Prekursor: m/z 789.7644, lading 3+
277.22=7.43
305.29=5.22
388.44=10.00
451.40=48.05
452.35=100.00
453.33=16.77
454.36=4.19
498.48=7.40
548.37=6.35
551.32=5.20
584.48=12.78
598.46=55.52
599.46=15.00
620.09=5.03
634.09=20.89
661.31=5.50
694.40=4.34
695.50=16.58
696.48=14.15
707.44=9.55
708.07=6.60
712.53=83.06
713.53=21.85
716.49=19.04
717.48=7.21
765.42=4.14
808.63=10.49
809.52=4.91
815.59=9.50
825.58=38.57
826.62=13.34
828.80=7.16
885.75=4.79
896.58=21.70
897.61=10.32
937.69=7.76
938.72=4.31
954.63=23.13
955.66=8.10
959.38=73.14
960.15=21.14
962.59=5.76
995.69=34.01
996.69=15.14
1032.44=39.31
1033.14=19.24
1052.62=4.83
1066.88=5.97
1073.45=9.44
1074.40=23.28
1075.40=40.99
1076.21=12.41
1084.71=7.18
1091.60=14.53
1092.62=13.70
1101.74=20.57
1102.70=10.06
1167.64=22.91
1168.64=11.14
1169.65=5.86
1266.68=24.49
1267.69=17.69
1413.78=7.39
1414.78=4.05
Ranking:
1. (itraq8)-M(ox)PFSLVGDVFELNFK(itraq8) (confidence 99%)
Matched intensity: 72%; From protein: Dolichyl-diphosphooligosaccharide--protein glycosyltransferase subunit 2 (Rpn2, P25235); Location: 323-337
Ions assigned: y1 451.40 | b1 452.35 | b1 M+1 453.33 | y6(2+) 551.32 | b8(2+) 584.48 | y2 598.46 | y2 M+1 599.46 | b9(2+) 634.09 | y3-NH3 695.50 | b10(2+) 707.44 | y3 712.53 | y3 M+1 713.53 | b4-H2O 765.42 | y4-NH3 808.63 | y4-NH3 M+1 809.52 | y4 825.58 | y4 M+1 826.62 | b12(2+) 828.80 | b13(2+) 885.75 | b5 896.58 | b5 M+1 897.61 | y5-NH3 937.69 | y5-NH3 M+1 938.72 | y5 954.63 | y5 M+1 955.66 | b14(2+) 959.38 | b6 995.69 | b6 M+1 996.69 | b7 1052.62 | y6-NH3 1084.71 | y6 1101.74 | y6 M+1 1102.70 | b8 1167.64 | b8 M+1 1168.64 | b9 1266.68 | b9 M+1 1267.69 | b10 1413.78 | b10 M+1 1414.78

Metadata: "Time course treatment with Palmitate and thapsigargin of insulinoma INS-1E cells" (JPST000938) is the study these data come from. The material is from Rattus rattus. Protein cleavage by trypsin. Spectra were recorded on LTQ Orbitrap Velos using CID fragmentation. Expect fragment mass errors of up to 0.5 m/z.